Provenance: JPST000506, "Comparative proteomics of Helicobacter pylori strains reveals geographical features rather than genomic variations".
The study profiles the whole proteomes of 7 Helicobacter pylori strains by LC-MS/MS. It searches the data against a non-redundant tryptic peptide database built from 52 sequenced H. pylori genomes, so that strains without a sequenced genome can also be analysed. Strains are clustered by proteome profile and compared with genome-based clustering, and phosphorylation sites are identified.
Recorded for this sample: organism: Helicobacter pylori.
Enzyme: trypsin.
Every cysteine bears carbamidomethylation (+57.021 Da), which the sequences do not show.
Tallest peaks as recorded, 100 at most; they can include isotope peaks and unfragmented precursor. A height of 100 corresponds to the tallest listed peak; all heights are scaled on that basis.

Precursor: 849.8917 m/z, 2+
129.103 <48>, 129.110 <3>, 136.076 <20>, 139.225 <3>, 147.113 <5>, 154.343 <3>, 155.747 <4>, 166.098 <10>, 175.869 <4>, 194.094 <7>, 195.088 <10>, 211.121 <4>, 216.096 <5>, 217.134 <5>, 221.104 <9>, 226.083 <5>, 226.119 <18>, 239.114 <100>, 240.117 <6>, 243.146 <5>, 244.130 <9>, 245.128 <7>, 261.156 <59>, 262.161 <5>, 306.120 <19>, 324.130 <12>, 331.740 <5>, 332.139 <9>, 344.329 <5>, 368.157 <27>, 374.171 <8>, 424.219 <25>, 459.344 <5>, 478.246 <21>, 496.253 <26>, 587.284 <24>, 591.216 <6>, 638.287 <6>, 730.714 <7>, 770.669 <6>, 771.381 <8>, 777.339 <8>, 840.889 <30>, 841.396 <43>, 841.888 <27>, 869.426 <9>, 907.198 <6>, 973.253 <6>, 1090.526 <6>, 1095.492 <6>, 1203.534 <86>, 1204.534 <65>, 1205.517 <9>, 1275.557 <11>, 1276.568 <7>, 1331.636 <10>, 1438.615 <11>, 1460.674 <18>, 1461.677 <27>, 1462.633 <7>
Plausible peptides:
* HTEKPFENEYYNK (0.99)
PTMs: none | Molecular formula: C77H107N19O25 | Theoretical neutral mass: 1697.7686 Da | Intensity explained: 74% | Bond coverage: 7 of 12 | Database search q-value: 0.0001 | Organism: Helicobacter pylori | Residues the ladder does not order: H1-T2, P5-E9
Annotated peaks: y1-H2O (129.103); imm(Y) (136.076); y1 (147.113); a2 (211.121); int PF-CO (217.134); b2-H2O (221.104); b2 (239.114); b2 13C (240.117); y2-H2O (243.146); y2-NH3 (244.130); int PF (245.128); y2 (261.156); y2 13C (262.161); b3 (368.157); int PFE (374.171); y3 (424.219); b4-H2O (478.246); b4 (496.253); y4 (587.284); b10(2+) (638.287); precursor-H2O(2+) (840.889); precursor-H2O(2+) 13C (841.396); y9 (1203.534); y9 13C (1204.534); b10 (1275.557); b10 13C (1276.568); y10 (1331.636); y11 (1460.674); y11 13C (1461.677)